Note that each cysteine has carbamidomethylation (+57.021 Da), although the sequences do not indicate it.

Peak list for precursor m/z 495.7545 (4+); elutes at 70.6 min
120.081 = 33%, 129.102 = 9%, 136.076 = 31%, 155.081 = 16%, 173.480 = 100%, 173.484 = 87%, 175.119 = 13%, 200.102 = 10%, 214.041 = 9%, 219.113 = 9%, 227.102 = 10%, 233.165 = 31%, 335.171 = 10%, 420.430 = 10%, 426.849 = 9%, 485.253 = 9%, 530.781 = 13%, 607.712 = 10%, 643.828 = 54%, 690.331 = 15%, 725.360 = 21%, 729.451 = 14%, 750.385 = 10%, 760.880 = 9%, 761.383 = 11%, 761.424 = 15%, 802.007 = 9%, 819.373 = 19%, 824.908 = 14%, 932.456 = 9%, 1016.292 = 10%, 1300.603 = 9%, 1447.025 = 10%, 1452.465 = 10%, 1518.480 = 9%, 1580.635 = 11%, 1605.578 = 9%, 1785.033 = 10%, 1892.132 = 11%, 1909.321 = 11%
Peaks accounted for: {"immonium F": 120.08, "immonium Y": 136.08, "y1": 175.12, "int. AGA": 200.10, "a2": 233.17, "y8^2": 530.78, "y10^2": 643.83, "y5": 690.33, "y11^2": 725.36, "y12^2": 760.88, "y12^2 M+1": 761.38, "y6": 819.37, "y14^2": 824.91, "y7": 932.46}
Sequences that fit:
1. LFAGAAYPEKLESYQHR (prob. 0.99)
Modified residues: none | Monoisotopic mass: 1978.9901 Da | Precursor error: -0.6 ppm | Matched intensity: 40% | Cleavages seen: 9 of 16 | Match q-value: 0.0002 | From protein: Radial spoke head protein 9 homolog (RSP9, Q27YU5) | Location: 185-201 | Residues the ladder does not order: L1-A3, G4-A5, P8-E9, S13-H16

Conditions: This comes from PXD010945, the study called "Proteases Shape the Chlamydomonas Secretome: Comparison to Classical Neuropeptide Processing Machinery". Origin (species): Chlamydomonas reinhardtii. The sample: material: soluble secretome of mating gametes; extract: SDS-PAGE gel slice, tryptic digest. The sample was digested using trypsin. Fragment spectra were generated by HCD and measured on Orbitrap Fusion.